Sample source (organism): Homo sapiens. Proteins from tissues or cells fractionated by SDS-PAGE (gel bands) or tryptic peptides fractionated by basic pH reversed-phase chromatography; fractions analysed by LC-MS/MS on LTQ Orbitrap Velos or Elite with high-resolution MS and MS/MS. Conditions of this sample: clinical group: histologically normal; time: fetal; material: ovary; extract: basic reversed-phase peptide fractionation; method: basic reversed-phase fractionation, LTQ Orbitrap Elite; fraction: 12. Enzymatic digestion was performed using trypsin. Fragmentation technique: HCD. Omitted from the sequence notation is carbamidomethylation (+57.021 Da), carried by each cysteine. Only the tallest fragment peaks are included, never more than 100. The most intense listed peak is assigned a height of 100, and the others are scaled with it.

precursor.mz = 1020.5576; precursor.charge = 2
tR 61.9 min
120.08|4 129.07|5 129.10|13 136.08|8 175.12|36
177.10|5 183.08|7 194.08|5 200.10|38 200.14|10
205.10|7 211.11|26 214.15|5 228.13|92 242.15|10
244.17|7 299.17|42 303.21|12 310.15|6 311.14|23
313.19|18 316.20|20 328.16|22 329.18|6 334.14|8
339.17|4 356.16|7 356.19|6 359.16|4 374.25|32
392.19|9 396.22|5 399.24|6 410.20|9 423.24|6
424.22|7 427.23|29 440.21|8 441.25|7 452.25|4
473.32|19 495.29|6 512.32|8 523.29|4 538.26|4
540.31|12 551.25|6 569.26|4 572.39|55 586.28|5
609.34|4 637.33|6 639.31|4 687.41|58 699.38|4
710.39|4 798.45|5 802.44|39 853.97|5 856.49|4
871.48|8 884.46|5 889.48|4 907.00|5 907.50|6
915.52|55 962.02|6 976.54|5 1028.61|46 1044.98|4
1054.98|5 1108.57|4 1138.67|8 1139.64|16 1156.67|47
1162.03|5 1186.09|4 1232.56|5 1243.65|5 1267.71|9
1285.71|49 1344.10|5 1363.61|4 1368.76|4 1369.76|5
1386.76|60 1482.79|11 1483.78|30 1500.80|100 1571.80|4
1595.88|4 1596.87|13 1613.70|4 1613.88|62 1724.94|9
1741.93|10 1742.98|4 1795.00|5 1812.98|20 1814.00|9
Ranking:
#1 VQAQLNTEQLLDDVVAKR: firm
PTMs: none
Chemical formula: C87H150N26O30
Bond coverage: 16 of 17
Source protein: UAP56-interacting factor (FYTTD1, Q96QD9)
Protein positions: 199-216
Taxon: Homo sapiens
Precursor neutral mass: 2039.101 Da
What each peak is: 175.12 -> y1 | 200.10 -> QA internal | 200.14 -> a2 | 211.11 -> b2-NH3 | 214.15 -> QL-CO internal | 228.13 -> b2 | 242.15 -> QL internal | 299.17 -> b3 | 303.21 -> y2 | 313.19 -> AQL internal | 328.16 -> QAQ internal | 329.18 -> LNT internal | 356.19 -> QLN internal | 359.16 -> TEQ internal | 374.25 -> y3 | 399.24 -> a4 | 410.20 -> b4-NH3 | 427.23 -> b4 | 441.25 -> QAQL internal | 473.32 -> y4 | 512.32 -> a5 | 523.29 -> b5-NH3 | 540.31 -> b5 | 572.39 -> y5 | 637.33 -> b6-NH3 | 687.41 -> y6 | 798.45 -> y14-H2O++ | 802.44 -> y7 | 871.48 -> y15++ | 915.52 -> y8 | 962.02 -> y17-H2O++ | 1028.61 -> y9 | 1108.57 -> b10-NH3 | 1139.64 -> y10-NH3 | 1156.67 -> y10 | 1267.71 -> y11-H2O | 1285.71 -> y11 | 1368.76 -> y12-H2O | 1369.76 -> y12-H2O M+1 | 1386.76 -> y12 | 1482.79 -> y13-H2O | 1483.78 -> y13-NH3 | 1500.80 -> y13 | 1595.88 -> y14-H2O | 1596.87 -> y14-NH3 | 1613.88 -> y14 | 1741.93 -> y15 | 1812.98 -> y16